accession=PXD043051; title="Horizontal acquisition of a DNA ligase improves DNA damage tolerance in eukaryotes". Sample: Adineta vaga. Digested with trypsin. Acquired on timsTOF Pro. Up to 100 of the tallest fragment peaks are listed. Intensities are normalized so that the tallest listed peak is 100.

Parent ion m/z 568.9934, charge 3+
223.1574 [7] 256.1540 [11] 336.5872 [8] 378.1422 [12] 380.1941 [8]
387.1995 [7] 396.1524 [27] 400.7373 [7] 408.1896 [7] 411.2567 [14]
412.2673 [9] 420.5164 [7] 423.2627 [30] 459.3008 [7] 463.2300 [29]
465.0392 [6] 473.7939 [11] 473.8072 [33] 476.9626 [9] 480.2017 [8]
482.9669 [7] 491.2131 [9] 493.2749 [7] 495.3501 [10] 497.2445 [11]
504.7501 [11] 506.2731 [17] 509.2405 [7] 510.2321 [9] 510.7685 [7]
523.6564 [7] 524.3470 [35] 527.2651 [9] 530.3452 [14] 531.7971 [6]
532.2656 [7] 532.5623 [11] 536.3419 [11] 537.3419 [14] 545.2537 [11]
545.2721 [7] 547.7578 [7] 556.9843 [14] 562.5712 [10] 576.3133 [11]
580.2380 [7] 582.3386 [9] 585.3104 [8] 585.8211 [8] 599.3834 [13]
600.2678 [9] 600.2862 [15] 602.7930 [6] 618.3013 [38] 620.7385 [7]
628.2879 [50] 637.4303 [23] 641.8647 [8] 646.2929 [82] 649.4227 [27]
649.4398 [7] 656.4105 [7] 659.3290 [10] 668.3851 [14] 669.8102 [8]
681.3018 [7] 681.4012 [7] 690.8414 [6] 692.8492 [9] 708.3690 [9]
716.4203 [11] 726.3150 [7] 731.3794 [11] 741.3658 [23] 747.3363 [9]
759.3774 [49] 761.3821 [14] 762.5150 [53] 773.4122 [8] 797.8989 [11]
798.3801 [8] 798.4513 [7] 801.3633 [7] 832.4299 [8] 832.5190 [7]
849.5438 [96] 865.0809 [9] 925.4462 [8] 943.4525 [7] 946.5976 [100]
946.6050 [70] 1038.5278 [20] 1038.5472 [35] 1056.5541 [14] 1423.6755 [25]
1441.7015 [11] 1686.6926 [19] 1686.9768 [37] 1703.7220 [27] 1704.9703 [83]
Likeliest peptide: EEHLHLPSLIILYK (confidence 99%)
Mods: none
Precursor error: -1.6 ppm
Explained intensity: 54%
Cleavages seen: 10 of 13
Measured neutral mass: 1703.958 Da
Order taken from the database: L12-K14
Interpreted peaks:
378.1422: b3-H2O
380.1941: b6 2+
396.1524: b3
423.2627: y3
463.2300: b8-H2O 2+
473.8072: y8 2+
482.9669: y12 3+
509.2405: b4
524.3470: internal-PSLII
530.3452: y9 2+
536.3419: y4
576.3133: b10-H2O 2+
585.3104: b10 2+
618.3013: a5
628.2879: b5-H2O
637.4303: internal-PSLIIL
641.8647: b11 2+
646.2929: b5
649.4227: y5
741.3658: b6-H2O
759.3774: b6
762.5150: y6
832.5190: y7-NH3
849.5438: y7
925.4462: b8-H2O
943.4525: b8
946.5976: y8
1038.5278: b9-H2O
1056.5541: b9
1704.9703: prec